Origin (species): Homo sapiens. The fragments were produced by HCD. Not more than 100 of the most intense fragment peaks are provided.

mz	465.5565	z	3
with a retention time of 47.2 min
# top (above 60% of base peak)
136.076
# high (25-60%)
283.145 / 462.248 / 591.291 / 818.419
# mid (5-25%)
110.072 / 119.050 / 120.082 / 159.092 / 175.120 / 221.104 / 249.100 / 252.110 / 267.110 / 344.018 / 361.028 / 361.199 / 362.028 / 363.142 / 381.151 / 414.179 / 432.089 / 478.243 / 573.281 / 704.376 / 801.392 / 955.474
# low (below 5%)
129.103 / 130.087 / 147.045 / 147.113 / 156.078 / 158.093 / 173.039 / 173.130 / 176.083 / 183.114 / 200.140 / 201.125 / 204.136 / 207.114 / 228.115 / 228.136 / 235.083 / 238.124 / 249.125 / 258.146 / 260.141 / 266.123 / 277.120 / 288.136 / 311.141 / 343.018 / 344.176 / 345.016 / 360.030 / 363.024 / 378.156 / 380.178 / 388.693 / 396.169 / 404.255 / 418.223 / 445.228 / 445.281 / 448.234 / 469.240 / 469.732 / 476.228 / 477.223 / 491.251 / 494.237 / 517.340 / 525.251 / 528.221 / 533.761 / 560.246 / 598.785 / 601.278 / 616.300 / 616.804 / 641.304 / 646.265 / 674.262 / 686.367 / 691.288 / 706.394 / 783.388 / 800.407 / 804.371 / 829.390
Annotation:
y1+ +R: 175.120
y2+ +W: 361.199
y3+ +T: 462.248
y4+ +E: 591.291
y5+ +L: 704.376
y6+ +N: 818.419
y7+ +H: 955.474
y7++: 478.243
y9++ +FE: 616.300
b2+ +YF: 311.141
b5+ +EHN: 691.288
b6+ +L: 804.371
y1-NH3+: 158.093
y2-NH3+: 344.176
y4-H2O+: 573.281
y5-H2O+: 686.367
y6-H2O+: 800.407
y6-NH3+: 801.392
y7-H2O++: 469.240
y7-NH3++: 469.732
y8-H2O++: 533.761
b5-NH3+: 674.262
a2+: 283.145
NL-CO internal: 200.140
NL internal: 228.136
EH-H2O internal: 249.100
FE-CO internal: 249.125
HN internal: 252.110
TW-CO internal: 260.141
EH internal: 267.110
FE internal: 277.120
TW internal: 288.136
EHN-H2O internal: 363.142
EHN internal: 381.151
FEH-H2O internal: 396.169
FEH internal: 414.179
EHNL internal: 494.237
FEHN internal: 528.221
immonium H: 110.072
immonium F: 120.082
immonium Y: 136.076
immonium W: 159.092
y9++ isotope: 616.804
Match: YFEHNLETWR
Assignment confidence: 99%
Next best: n/a
Modified residues: none
Molecular formula: C65H87N17O18
Calculated monoisotopic mass: 1393.6415 Da
Bonds covered: 9 of 9
Protein match: Guanine nucleotide-binding protein-like 1 (GNL1, P36915)
Protein's organism: Homo sapiens
Observed mass: 1393.648 Da
Order not shown by the fragments: none